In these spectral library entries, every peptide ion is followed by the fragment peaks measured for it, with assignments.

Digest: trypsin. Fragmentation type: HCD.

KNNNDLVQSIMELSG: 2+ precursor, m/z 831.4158
mz[163.072]=65 "y2"
mz[169.135]=12
mz[173.129]=38 "SI-CO internal"
mz[175.120]=17
mz[183.150]=17
mz[197.126]=15
mz[198.087]=20 "QS-H2O internal"
mz[199.180]=22
mz[200.141]=16 "VQ-CO internal"
mz[201.123]=54 "SI internal"
mz[215.140]=30 "EL-CO internal"
mz[216.099]=14 "QS internal"
mz[226.122]=16 "b2-NH3"
mz[228.135]=26 "VQ internal"
mz[233.095]=16 "ME-CO internal"
mz[233.165]=15
mz[243.135]=24 "EL internal"
mz[245.132]=20 "IM internal"
mz[261.092]=100 "ME internal"
mz[276.155]=19 "y3"
mz[311.171]=14
mz[312.157]=30
mz[374.175]=41 "IME internal"
mz[387.186]=13 "y4-H2O"
mz[399.712]=21 "b7++"
mz[443.195]=18
mz[461.210]=30 "SIME internal"
mz[463.741]=16 "b8++"
mz[489.737]=18
mz[498.251]=76 "b9-H2O++"
mz[507.255]=65 "b9++"
mz[532.279]=18
mz[536.235]=12 "y5"
mz[540.795]=27
mz[546.279]=17
mz[549.801]=14
mz[554.791]=52 "b10-H2O++"
mz[569.232]=14 "b5-NH3"
mz[572.248]=13
mz[586.260]=18 "b5"
mz[671.336]=11
mz[682.319]=16 "b6-NH3"
mz[694.340]=17
mz[699.342]=44 "b6"
mz[708.012]=12
mz[768.368]=15
mz[781.378]=21 "b7-NH3"
mz[798.412]=95 "b7"
mz[908.456]=13 "b8-H2O"
mz[926.471]=40 "b8"
mz[995.495]=79 "b9-H2O"
mz[1013.512]=80 "b9"
mz[1045.575]=16
mz[1099.600]=14
mz[1108.565]=38 "b10-H2O"
mz[1126.582]=83 "b10"
mz[1212.588]=14
mz[1257.642]=30 "b11"
mz[1386.686]=54 "b12"
Reliability: near certain